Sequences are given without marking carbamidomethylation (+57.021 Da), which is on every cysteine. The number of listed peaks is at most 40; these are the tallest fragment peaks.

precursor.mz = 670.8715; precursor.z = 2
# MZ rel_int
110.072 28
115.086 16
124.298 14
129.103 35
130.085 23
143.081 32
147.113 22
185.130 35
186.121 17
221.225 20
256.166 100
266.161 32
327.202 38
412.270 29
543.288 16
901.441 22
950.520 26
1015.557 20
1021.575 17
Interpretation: AALALNM[Oxidation]DIHKK - uncertain or AALALNM[Oxidation]DLHKK - uncertain
Assignments for the first candidate:
- b3, 256.166
- b4, 327.202
- int AL, 185.130
- y1-H2O, 129.103
- int HK, 266.161
- b2, 143.081
- y3, 412.270
- imm. H, 110.072
- y1-NH3, 130.085
- y1, 147.113
- y7, 901.441
- y9-CH4SO, 1021.575
- y9++, 543.288
- a2, 115.086

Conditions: Species listed for the study: Streptococcus pneumoniae TIGR4 and Streptococcus pneumoniae D39. The protease here was trypsin. Data acquired on Q Exactive HF.